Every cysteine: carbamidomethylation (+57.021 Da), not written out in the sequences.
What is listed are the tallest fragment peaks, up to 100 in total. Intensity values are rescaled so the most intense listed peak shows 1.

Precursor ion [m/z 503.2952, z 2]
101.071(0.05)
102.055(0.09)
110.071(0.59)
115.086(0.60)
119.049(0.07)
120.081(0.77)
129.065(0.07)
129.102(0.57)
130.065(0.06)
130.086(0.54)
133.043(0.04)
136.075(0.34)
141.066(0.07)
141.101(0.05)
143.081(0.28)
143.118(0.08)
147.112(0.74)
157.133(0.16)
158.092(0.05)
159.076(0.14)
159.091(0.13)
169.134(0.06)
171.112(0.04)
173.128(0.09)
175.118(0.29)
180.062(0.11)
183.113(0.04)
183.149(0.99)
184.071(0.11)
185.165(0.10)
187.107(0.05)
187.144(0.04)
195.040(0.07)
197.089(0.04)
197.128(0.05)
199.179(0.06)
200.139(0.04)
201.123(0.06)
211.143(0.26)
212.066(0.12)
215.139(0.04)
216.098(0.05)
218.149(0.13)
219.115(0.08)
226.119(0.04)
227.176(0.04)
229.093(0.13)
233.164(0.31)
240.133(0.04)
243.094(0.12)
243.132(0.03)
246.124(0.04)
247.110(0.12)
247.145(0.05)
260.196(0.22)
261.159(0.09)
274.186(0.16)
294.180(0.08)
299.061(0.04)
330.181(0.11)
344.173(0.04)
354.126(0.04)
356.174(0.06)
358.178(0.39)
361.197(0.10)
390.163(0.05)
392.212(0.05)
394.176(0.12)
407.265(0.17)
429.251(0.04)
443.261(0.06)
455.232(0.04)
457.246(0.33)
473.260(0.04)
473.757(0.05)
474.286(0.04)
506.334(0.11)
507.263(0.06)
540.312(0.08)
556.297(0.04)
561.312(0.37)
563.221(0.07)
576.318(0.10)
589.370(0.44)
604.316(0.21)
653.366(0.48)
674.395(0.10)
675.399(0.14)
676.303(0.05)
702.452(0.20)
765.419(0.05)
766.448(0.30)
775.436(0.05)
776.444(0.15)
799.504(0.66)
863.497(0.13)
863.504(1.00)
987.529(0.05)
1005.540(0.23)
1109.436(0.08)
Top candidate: AAPIM[Oxidation]VFIK (0.99)
Modified residues: oxidation on M5
Elemental formula: C48H80N10O11S
Share of listed intensity explained: 49%
From protein: Monothiol glutaredoxin (DASC09_064200, A0AAV5QX73)
Location: 169-177
Measured neutral mass: 1004.576 Da
Labelled peaks: 115.086 is a2; 120.081 is imm(F); 129.102 is y1-H2O; 130.086 is y1-NH3; 143.081 is b2; 147.112 is y1; 240.133 is b3; 260.196 is y2; 358.178 is int. PIM[Oxidation]; 394.176 is int. M[Oxidation]VF; 407.265 is y3; 457.246 is int. PIM[Oxidation]V; 506.334 is y4; 507.263 is int. IM[Oxidation]VF; 589.370 is y5-CH4SO; 604.316 is int. PIM[Oxidation]VF; 653.366 is y5; 702.452 is y6-CH4SO; 766.448 is y6; 799.504 is y7-CH4SO; 863.504 is y7

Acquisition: The material is from Saccharomycopsis capsularis. Sample conditions: strain: CBS5638; material: cells; time: 3 days (vegetative growth); medium: YPD agar. Protease for the digest: trypsin. MS used: Q Exactive. Multiply charged fragments may be listed at their singly charged m/z, since the data were charge-deconvoluted.